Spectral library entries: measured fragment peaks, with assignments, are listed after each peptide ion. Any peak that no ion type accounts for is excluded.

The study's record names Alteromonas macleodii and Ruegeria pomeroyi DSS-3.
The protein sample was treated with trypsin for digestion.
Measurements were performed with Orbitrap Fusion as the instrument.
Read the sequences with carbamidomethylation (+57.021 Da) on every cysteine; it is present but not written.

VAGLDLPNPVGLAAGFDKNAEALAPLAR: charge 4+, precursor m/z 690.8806
171.112 425 b2
175.119 481 y1
228.133 251 b3
242.149 139 int. AGL
286.138 109 int. GLD
342.203 255 int. LDL
357.178 137 int. AGLD
359.241 81 y3
456.293 999 y4
527.330 437 y5
569.326 153 b6
640.413 138 y6
711.445 329 y7
736.891 136 y14^2+
780.426 475 b8
840.494 153 y8
892.984 149 y18^2+
911.521 142 y9
991.047 280 y20^2+
1025.565 138 y10
1033.567 136 b11
Confidence in the match: 0.99

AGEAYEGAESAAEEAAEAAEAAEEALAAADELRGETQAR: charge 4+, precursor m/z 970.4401
173.092 116 int. EA-CO
175.119 149 y1
200.103 85 int. QA
201.087 718 int. EA
254.112 82 int. AAE-H2O
258.108 283 b3
259.091 198 int. EE
272.124 400 int. AAE
329.145 235 b4
330.127 197 int. AEE
343.160 123 int. AAEA
401.166 178 int. AAEE
464.214 83 a5
475.260 124 y4
492.208 234 b5
530.280 226 y9^2+
621.250 275 b6
658.830 213 y12^2+
694.349 289 y13^2+
749.308 171 b8
750.890 225 y14^2+
786.411 340 y15^2+
850.931 314 y16^2+
878.351 230 b9
915.452 554 y17^2+
950.970 999 y18^2+
986.489 864 y19^2+
1018.414 117 b11-H2O
1036.418 170 b11
1042.006 118 y20-H2O^2+
1051.012 745 y20^2+
1059.553 138 y9
1086.529 967 y21^2+
1107.454 231 b12
1122.047 621 y22^2+
1186.571 451 y23^2+
1222.095 287 y24^2+
1236.498 242 b13
1257.613 163 y25^2+
1299.626 84 y12-NH3
1365.538 165 b14
1387.680 78 y13
1436.592 122 b15
Confidence in the match: 0.99

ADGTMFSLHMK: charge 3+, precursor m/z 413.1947
159.076 635 a2
187.071 473 b2
256.092 284 int. DGT-H2O
260.142 78 y2-H2O
274.103 307 int. DGT
278.153 490 y2
320.171 173 int. SLH-H2O
327.126 71 b4-H2O
338.181 507 int. SLH
381.703 79 y6^2+
407.193 75 precursor-H2O^3+
415.213 663 y3
469.221 114 int. SLHM
485.250 265 int. FSLH
528.294 208 y4
615.327 844 y5
744.385 109 y6-H2O
762.395 999 y6
893.435 331 y7
Confidence in the match: 0.99

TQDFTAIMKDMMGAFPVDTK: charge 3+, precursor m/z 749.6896
157.133 88 int. AI-CO
169.133 112 int. PV-CO
173.092 82 y3-H2O^2+
185.128 97 int. AI
197.128 111 int. PV
212.103 105 b2-H2O
230.113 583 b2
230.147 80 y2-H2O
235.108 184 int. DF-CO
248.160 577 y2
260.142 106 int. MK
263.103 78 int. DF
286.175 86 int. TAI
312.155 347 int. PVD
328.112 101 b3-NH3
345.140 383 b3
363.188 294 y3
364.149 124 int. DFT
375.170 86 int. MKD
413.202 100 int. PVDT
435.187 181 int. DFTA
541.298 98 y5-H2O
559.308 999 y5
670.320 83 y12^2+
706.377 287 y6
777.419 106 y7
834.435 403 y8
965.476 176 y9
1009.479 139 y18^2+
1096.513 131 y10
1211.543 197 y11
1339.637 145 y12
1470.680 133 y13
Confidence in the match: 0.99